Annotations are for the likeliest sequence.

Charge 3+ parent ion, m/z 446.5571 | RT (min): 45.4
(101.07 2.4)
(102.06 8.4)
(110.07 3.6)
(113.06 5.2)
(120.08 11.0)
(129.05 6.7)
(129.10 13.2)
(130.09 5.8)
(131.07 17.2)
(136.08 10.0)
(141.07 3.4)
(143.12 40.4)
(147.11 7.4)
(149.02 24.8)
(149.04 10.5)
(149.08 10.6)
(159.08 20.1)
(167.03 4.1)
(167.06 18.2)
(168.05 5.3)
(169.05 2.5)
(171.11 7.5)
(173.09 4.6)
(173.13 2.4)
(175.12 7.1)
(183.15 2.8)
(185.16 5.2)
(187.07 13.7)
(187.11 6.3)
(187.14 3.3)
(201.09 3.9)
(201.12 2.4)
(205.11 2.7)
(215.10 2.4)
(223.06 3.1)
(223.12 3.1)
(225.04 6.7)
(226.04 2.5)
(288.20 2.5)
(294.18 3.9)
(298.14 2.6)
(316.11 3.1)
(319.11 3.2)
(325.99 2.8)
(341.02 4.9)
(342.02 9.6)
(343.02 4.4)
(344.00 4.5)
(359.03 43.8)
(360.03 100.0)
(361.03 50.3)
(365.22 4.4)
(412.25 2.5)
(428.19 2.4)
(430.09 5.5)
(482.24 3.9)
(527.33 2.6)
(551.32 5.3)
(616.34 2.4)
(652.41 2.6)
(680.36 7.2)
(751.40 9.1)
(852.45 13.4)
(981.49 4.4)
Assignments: 147.11 y1, 294.18 y2, 365.22 y3, 551.32 y4, 680.36 y5, 751.40 y6, 852.45 y7, 981.49 y8, 171.11 b2, 129.10 y1-H2O, 130.09 y1-NH3, 482.24 y8-H2O 2+, 143.12 a2, 316.11 internal-DAE, 102.06 E immonium, 120.08 F immonium
Peptide call: AVDAETAEK[Carboxymethyl]AFK
Certainty: 75%
Neutral mass: 1336.649 Da

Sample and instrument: The sample comes from Homo sapiens. The sample: strain: BT-549; material: cells (chromatin lysate); health: triple-negative breast cancer; medium: RPMI 1640 with 10% FBS; treatment: anti-FOXC1 pull-down; extract: RIME immunoprecipitation, on-bead tryptic digest. Protein cleavage by trypsin. Acquired on Q Exactive HF with HCD.